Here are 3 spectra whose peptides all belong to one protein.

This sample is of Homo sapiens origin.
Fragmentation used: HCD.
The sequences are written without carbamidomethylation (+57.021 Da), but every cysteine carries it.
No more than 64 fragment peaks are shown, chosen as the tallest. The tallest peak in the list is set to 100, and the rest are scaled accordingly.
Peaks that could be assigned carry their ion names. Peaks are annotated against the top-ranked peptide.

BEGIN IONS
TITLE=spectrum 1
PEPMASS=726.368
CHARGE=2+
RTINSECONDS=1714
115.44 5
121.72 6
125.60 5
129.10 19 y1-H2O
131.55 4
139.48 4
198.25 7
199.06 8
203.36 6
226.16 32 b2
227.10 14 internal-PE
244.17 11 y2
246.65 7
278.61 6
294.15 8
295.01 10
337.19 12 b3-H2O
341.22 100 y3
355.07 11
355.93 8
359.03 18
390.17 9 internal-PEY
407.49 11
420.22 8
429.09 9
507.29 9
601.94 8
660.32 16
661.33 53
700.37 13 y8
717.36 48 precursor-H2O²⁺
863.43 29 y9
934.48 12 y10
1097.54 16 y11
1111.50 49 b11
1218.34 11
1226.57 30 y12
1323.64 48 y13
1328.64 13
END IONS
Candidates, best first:
#1 KPEYAYGSAGSPPK	99%

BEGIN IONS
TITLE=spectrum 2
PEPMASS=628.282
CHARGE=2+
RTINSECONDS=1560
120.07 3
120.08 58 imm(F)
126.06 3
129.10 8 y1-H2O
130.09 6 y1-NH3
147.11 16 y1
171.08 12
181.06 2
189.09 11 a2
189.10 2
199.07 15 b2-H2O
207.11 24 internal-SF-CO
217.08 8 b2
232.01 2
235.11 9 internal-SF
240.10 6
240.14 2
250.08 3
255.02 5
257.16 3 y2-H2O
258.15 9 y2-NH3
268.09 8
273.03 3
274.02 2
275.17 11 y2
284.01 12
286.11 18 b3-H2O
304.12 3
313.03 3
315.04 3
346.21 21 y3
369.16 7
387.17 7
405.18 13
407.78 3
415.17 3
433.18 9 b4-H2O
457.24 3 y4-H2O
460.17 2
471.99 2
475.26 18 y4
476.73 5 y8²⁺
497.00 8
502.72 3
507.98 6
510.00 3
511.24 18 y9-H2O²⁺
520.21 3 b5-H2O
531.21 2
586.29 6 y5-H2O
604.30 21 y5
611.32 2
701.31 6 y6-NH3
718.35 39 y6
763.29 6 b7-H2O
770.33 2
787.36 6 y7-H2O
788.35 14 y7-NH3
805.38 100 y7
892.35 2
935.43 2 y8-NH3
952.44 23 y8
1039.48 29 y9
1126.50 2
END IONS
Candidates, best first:
#1 ESSFSNEEAQK	99%

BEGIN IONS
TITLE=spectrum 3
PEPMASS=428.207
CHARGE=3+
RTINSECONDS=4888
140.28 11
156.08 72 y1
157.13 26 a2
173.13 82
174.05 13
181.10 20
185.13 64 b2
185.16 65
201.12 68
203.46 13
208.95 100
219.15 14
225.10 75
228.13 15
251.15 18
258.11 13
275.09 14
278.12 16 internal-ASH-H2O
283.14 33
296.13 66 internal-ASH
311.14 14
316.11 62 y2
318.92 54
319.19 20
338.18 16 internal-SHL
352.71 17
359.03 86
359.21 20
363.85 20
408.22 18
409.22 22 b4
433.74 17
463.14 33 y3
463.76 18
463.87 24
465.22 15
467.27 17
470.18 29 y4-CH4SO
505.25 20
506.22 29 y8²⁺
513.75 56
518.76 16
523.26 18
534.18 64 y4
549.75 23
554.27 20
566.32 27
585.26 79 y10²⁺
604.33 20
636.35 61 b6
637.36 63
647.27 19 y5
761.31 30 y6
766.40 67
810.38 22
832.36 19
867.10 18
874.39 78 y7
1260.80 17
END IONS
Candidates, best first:
#1 LASHLNLAM(+15.99)CH	99%

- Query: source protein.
  Peptidyl-prolyl cis-trans isomerase FKBP4 (FKBP4, Q02790).

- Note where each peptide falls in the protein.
  KPEYAYGSAGSPPK (108-121), ESSFSNEEAQK (303-313), LASHLNLAMCH (319-329).

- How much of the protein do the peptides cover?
  Residues covered: 36; residues in the protein: 459; coverage: 8%.